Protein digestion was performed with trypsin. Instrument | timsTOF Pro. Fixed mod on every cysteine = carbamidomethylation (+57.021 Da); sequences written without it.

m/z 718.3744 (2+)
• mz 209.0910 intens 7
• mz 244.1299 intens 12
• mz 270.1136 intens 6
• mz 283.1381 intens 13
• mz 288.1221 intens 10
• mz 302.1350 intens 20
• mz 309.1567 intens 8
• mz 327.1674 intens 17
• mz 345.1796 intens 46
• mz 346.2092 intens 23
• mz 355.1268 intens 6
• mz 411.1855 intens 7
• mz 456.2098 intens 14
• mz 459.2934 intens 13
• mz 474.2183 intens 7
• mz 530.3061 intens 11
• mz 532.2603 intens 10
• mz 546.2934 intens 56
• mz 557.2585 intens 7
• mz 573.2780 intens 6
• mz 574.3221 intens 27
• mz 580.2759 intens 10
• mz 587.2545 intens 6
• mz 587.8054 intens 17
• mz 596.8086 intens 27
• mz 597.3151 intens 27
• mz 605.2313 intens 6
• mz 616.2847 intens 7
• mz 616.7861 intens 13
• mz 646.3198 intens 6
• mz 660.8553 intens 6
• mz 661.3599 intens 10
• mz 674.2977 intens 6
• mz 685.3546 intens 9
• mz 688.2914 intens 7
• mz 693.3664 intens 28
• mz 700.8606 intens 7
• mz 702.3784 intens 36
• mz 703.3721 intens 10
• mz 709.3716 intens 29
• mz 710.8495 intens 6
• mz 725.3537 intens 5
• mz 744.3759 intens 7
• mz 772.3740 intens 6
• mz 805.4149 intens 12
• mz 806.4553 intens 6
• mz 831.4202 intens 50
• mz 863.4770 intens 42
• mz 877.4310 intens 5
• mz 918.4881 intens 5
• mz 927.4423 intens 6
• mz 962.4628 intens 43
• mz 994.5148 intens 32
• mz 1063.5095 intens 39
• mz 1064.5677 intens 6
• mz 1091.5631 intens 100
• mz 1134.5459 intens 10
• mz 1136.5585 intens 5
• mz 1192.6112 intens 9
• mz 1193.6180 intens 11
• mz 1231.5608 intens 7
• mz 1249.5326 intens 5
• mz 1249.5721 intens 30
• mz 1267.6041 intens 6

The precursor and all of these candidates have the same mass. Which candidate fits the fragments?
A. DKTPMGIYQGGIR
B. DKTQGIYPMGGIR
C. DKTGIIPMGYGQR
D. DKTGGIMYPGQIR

A
Compare the matched b and y ions: 13 for A, 7 for B, 8 for C and 7 for D.

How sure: near certain, 99%
Matched peaks: [(244.1299, "b2"), (327.1674, "b3-H2O"), (345.1796, "b3"), (530.3061, "y5"), (546.2934, "y10++"), (573.2780, "b5"), (587.8054, "y11-H2O++"), (596.8086, "y11++"), (597.3151, "y11++ 13C"), (660.8553, "y12++"), (661.3599, "y12++ 13C"), (693.3664, "y6"), (709.3716, "precursor-H2O++"), (725.3537, "b7-H2O"), (806.4553, "y7"), (863.4770, "y8"), (994.5148, "y9"), (1091.5631, "y10"), (1192.6112, "y11"), (1193.6180, "y11 13C")]